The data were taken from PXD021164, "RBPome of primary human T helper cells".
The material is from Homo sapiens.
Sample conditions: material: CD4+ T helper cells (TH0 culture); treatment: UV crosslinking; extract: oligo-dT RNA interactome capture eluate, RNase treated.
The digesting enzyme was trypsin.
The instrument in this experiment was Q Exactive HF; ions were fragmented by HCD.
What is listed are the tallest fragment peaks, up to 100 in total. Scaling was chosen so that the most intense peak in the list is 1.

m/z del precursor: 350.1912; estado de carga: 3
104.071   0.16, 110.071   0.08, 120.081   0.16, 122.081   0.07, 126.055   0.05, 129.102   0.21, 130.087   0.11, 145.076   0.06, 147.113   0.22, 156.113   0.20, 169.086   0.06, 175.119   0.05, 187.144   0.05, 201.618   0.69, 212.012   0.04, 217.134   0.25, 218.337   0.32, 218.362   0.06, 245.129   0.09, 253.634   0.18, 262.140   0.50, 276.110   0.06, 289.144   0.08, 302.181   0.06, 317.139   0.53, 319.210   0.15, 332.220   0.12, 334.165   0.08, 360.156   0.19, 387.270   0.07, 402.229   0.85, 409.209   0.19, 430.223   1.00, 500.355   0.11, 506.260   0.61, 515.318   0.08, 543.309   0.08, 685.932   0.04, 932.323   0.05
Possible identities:
1. RC(cam)ILPFDK, 0.99
Molecular formula: C47H77N13O12S
Calculated monoisotopic mass: 1047.5535 Da
Bond coverage: 6 of 7
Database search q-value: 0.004
Observed mass: 1047.552 Da
Peaks accounted for: 147.113 (y1), 262.140 (y2), 409.209 (y3), 506.260 (y4), 253.634 (y4^2+), 317.139 (b2), 430.223 (b3), 543.309 (b4), 129.102 (y1-18), 130.087 (y1-17), 289.144 (a2), 402.229 (a3), 217.134 (PF-28 internal), 245.129 (PF internal), 360.156 (PFD internal), 120.081 (F immonium)